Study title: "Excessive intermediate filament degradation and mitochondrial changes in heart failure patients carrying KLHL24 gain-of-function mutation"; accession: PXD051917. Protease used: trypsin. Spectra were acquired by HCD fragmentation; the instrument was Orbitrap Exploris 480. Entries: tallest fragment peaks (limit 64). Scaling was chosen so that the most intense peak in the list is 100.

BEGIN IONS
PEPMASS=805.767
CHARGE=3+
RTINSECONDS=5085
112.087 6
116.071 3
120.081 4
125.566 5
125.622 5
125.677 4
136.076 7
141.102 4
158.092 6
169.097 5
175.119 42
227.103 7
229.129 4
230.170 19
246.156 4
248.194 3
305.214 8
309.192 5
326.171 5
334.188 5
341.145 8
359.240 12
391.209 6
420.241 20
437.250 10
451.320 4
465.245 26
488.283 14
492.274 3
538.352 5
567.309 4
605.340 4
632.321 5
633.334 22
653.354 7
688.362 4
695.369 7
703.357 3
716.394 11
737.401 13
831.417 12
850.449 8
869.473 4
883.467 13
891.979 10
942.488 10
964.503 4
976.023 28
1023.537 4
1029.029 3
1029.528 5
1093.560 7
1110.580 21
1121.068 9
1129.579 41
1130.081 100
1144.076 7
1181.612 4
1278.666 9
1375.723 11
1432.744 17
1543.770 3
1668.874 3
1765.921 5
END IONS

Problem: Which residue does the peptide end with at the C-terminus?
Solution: It is arginine (R).

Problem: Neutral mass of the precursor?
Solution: Subtract 1.00728 from the m/z and multiply the result by 3: 2414.279 Da.

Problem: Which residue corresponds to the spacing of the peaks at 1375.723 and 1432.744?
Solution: Delta = 57.021; match: glycine (G) (residue mass 57.021).

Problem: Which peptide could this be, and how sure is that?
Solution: [TMTpro]-C[Carbamidomethyl]PAPPRGPPAPAPEVEELAR [99%]

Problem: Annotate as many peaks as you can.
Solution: 175.119 (y1), 976.023 (y19^2), 465.245 (b1), 633.334 (b3), 1110.580 (y10), 1432.744 (y14), 488.283 (y4), 883.467 (y17-17^2), 737.401 (b12^2), 359.240 (y3), 716.394 (y6), 1375.723 (y13), 891.979 (y17^2), 437.250 (a1), 942.488 (y8), 1278.666 (y12), 850.449 (b14^2), 305.214 (intact tag), 1093.560 (y10-17), 227.103 (PE internal), 653.354 (b10^2), 112.087 (immonium R-17), 158.092 (y1-17), 1029.528 (b17^2+i), 1765.921 (y17-17), 326.171 (PEV internal), 169.097 (PA internal), 246.156 (y2), 605.340 (a3), 688.362 (y13^2), 229.129 (y2-17), 141.102 (PA-28 internal), 964.503 (b16^2), 1023.537 (b7-17), 1181.612 (y11), 1668.874 (y16-17), 1029.029 (b17^2), 492.274 (b6^2)